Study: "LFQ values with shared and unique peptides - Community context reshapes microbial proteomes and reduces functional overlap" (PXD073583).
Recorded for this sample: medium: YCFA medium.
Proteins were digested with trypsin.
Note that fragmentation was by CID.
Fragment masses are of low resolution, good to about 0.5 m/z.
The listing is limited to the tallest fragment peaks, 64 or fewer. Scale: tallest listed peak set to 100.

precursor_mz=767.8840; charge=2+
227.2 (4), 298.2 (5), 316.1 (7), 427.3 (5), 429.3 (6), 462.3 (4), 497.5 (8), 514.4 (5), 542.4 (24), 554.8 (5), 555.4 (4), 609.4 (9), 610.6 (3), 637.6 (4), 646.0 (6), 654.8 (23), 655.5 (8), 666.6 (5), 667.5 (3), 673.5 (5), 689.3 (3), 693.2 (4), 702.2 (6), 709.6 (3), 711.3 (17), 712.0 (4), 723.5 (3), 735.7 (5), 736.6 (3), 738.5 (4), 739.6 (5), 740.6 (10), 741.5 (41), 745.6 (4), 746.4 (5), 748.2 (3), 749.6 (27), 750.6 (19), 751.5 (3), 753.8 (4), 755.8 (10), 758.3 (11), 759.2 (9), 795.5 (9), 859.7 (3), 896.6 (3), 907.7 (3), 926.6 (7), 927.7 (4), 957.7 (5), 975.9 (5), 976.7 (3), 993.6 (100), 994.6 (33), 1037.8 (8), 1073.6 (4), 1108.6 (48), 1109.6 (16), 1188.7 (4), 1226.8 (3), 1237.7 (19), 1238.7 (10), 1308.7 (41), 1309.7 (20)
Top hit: ILAEDPTGEFDSLK (secure, 99%)
Mods: none
Monoisotopic mass: 1533.7563 Da
Mass error: -1.8 ppm
Matched intensity: 63%
Bonds covered: 11 of 13
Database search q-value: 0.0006
Residues the ladder does not order: S12-K14
Interpreted peaks: b2 227.2, b3 298.2, b4 427.3, y4 462.3, y9(2+) 497.5, a5 514.4, b5 542.4, y5 609.4, y12(2+) 654.8, y13(2+) 711.3, y6 738.5, b7 740.6, y7 795.5, y8 896.6, b9 926.6, b9 M+1 927.7, y9 993.6, y9 M+1 994.6, b10 1073.6, y10 1108.6, y10 M+1 1109.6, b11 1188.7, y11 1237.7, y11 M+1 1238.7, y12 1308.7, y12 M+1 1309.7